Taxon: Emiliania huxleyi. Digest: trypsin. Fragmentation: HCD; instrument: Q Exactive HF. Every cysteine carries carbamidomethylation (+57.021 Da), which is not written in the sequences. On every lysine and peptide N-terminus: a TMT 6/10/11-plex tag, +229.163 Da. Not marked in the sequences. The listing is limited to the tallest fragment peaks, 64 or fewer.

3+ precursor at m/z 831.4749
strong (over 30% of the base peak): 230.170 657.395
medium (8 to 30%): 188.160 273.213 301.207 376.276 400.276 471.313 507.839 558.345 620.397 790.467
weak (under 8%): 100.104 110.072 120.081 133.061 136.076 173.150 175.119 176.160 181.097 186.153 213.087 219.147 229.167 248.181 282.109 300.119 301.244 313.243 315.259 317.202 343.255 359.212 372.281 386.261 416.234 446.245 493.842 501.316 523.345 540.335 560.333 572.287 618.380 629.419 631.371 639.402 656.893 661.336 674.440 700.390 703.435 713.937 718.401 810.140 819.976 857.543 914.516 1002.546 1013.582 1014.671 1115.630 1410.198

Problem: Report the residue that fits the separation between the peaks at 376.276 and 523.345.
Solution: For a gap of 147.069, the match is phenylalanine (F), with residue mass 147.068.

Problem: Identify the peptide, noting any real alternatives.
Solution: AVASVKPSDLPDSM(+15.99)PFK
Estimated confidence: near certain, 99%

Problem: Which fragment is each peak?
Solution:
* 120.081 = immonium F
* 213.087 = internal PD
* 230.170 = cleaved tag
* 273.213 = a1
* 282.109 = internal PSD-H2O
* 300.119 = internal PSD
* 301.207 = b1
* 372.281 = a2
* 376.276 = y1
* 400.276 = b2
* 471.313 = b3
* 507.839 = b6²⁺
* 523.345 = y2
* 540.335 = b4-H2O
* 558.345 = b4
* 620.397 = y3
* 639.402 = b5-H2O
* 657.395 = b9²⁺
* 703.435 = y4-CH4SO
* 713.937 = b10²⁺
* 790.467 = y5-CH4SO
* 810.140 = precursor-CH4SO³⁺
* 819.976 = b12²⁺
* 1002.546 = y14-H2O²⁺
* 1014.671 = b6
* 1115.630 = y8-CH4SO

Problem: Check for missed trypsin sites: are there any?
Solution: No, none.

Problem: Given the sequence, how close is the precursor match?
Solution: That is an error of +2.6 ppm, since the calculated m/z is 831.4728.

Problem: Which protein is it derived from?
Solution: Uncharacterized protein (EHUX00137_LOCUS35441, A0A7S3TCX4), residues 291 to 307; the same sequence is also encoded elsewhere (other genes: 2).